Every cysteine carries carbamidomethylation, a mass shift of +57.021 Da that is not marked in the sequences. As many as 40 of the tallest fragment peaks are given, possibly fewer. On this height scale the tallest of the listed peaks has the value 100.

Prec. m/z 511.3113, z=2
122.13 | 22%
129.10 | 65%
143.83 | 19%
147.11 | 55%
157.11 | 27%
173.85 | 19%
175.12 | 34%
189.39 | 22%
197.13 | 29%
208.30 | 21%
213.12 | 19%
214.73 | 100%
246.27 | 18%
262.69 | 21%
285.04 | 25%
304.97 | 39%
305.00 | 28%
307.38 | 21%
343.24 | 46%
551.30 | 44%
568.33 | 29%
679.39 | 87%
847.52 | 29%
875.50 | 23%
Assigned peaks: y1-H2O+ at 129.10; y1+ at 147.11; y3+ at 343.24; b5+ at 551.30; b6+ at 679.39; a8+ at 847.52; b8+ at 875.50
Putative IDs:
- RPAPEKPVK (fairly high)
Modified residues: none
Formula: C46H80N14O12
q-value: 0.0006
Source protein: Small ribosomal subunit protein bS18A (rpsR1, P9WH49)
Precursor neutral mass: 1020.608 Da
Order not fixed by the main ion series: R1-E5, P7-V8

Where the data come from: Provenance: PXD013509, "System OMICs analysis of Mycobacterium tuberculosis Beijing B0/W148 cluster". Organism of origin: Mycobacterium tuberculosis. Proteogenomic and multi-omics characterisation of Mycobacterium tuberculosis strain RUS_B0, a representative of the Beijing B0/W148 cluster, compared with reference strain H37Rv. Label-free proteomics of cultured cells was combined with genome and RNA-seq data to find expression differences, correct gene start sites and identify new genes; the H37Rv proteome came from a separate dataset. The sample: material: cells; medium: Middlebrook 7H9 with OADC; extract: whole-cell lysate, in-gel trypsin digest. Protein digestion was performed with trypsin. Run on Q Exactive.